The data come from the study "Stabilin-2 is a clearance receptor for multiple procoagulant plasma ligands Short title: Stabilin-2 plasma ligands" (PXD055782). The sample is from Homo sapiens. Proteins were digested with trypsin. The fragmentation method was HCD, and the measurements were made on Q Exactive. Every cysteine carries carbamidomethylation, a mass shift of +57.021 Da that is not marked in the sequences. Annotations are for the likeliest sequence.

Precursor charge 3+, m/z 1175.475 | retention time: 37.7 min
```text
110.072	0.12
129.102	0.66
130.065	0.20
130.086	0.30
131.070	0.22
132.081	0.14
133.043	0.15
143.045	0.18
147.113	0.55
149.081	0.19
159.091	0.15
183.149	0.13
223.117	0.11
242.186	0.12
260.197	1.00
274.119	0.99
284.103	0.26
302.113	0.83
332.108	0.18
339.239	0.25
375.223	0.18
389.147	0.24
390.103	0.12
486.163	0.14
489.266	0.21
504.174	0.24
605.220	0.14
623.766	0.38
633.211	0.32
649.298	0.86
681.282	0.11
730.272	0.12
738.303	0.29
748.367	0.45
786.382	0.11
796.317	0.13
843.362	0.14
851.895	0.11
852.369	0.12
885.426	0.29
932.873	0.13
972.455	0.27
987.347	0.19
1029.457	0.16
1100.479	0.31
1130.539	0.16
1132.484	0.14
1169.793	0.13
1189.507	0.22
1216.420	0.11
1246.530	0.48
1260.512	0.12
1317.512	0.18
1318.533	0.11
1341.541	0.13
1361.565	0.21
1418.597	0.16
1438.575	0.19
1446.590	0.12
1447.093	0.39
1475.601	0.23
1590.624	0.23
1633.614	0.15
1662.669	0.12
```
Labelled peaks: 147.113 [y1 +K] | 260.197 [y2 +L] | 375.223 [y3 +D] | 489.266 [y4 +N] | 649.298 [y5 +C] | 748.367 [y6 +V] | 885.426 [y7 +H] | 972.455 [y8 +S] | 1132.484 [y9 +C] | 1189.507 [y10 +G] | 1246.530 [y11 +G] | 623.766 [y11^2+] | 1361.565 [y12 +N[+0.9840]] | 681.282 [y12^2+] | 1475.601 [y13 +N] | 738.303 [y13^2+] | 1590.624 [y14 +D] | 852.369 [y15^2+ +L] | 1341.541 [y23^2+] | 1446.590 [y25^2+ +PI] | 302.113 [b2 +DW] | 389.147 [b3 +S] | 504.174 [b4 +D] | 633.211 [b5 +E] | 730.272 [b6 +P] | 843.362 [b7 +I] | 1100.479 [b9 +KE] | 1260.512 [b10 +C] | 1418.597 [b12 +GT] | 1438.575 [b25^2+] | 129.102 [y1-H2O] | 130.086 [y1-NH3] | 242.186 [y2-H2O] | 284.103 [b2-H2O] | 486.163 [b4-H2O] | 274.119 [a2] | 605.220 [a5] | 1169.793 [precursor-NH3^3+] | 332.108 [int. SDE] | 339.239 [int. PIK] | 110.072 [Imm-H] | 133.043 [Imm-C(cam)] | 159.091 [Imm-W] | 1447.093 [y25^2+ iso1]
Candidate: DWSDEPIKECGTNECLDNN[+0.9840]GGCSHVCNDLK
Posterior probability: 99%
Modifications: deamidation on N19
Chemical formula: C140H214N42O57S4
Theoretical neutral mass: 3523.4021 Da
Matched intensity: 82%
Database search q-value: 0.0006
Neutral mass: 3523.403 Da
Stretches of unproven order: D1-W2, K8-E9, G11-T12, N13-C15